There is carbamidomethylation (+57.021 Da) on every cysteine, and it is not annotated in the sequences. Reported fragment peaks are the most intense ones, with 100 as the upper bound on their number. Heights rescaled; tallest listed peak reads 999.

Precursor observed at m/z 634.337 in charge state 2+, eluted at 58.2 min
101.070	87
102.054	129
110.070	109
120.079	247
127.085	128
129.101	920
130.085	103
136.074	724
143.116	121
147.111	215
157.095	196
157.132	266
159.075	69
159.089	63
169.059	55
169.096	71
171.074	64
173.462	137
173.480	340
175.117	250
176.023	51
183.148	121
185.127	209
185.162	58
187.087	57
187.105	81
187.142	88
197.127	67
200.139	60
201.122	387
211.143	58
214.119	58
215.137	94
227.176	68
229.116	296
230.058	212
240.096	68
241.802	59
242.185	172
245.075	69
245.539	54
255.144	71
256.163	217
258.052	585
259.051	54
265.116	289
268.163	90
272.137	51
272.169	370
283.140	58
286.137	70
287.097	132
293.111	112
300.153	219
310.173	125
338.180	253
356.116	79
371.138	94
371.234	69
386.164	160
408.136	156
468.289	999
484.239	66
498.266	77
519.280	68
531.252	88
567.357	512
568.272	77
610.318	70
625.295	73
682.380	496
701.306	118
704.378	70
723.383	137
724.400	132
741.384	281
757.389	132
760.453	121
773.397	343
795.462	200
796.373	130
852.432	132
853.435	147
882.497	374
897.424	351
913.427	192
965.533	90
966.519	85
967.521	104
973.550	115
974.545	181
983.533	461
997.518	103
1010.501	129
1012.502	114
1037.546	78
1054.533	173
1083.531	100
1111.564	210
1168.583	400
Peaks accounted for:
175.117: y1+
272.169: y2+
371.234: y3+
468.289: y4+
567.357: y5+
682.380: y6+
795.462: y7+
882.497: y8+
997.518: y9+
1054.533: y10+
1111.564: y11+
1168.583: y12+
157.095: b2+
214.119: b3+
386.164: b5+
701.306: b8+
897.424: b10+
255.144: y2-NH3+
568.272: b7-H2O+
129.101: a2+
287.097: int. GGGD
Possible identities: {"VGGGDSLDVPVPR": "99%"}
PTMs: none | Explained intensity: 35% | Cleavages seen: 12 of 12 | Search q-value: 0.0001 | Source protein: Far upstream element-binding protein 2 (H4Q32_003773, A0ABQ8MX74) | Precursor neutral mass: 1266.659 Da

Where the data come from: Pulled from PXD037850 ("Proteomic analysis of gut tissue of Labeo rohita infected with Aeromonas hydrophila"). organism=Labeo rohita. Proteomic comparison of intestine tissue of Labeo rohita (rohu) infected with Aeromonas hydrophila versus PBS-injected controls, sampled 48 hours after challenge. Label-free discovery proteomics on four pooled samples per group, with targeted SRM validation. Sample conditions: material: intestine tissue; treatment: vehicle (PBS injection); time: 48 hours post infection. Proteolytic enzyme: trypsin. Recorded with HCD fragmentation (instrument: Orbitrap Fusion).